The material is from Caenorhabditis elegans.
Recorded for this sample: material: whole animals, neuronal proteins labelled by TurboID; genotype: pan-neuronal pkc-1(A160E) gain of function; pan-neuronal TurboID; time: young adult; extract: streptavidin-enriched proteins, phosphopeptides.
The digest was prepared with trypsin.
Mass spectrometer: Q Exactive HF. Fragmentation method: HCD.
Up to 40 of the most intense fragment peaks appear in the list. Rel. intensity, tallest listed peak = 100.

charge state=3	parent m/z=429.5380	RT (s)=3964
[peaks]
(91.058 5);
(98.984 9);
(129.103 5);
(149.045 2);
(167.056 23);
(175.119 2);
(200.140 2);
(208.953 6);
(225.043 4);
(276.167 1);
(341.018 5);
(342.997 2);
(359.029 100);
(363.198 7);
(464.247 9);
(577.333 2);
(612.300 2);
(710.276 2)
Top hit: AKS(ph)DIDLTSTR
Probability: 0.90
Mods: phosphorylation on S3; Elemental formula: C49H88N15O23P; Theoretical neutral mass: 1285.5915 Da; Mass error: +0.5 ppm; Cleavages seen: 6 of 10; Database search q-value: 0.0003; Measured neutral mass: 1285.592 Da; Stretches of unproven order: A1-K2, S3-D6
Assignments: y4 464.247 | y3 363.198 | b6-H3PO4 612.300 | y1 175.119 | y5 577.333 | b6 710.276 | b2 200.140 | y2 276.167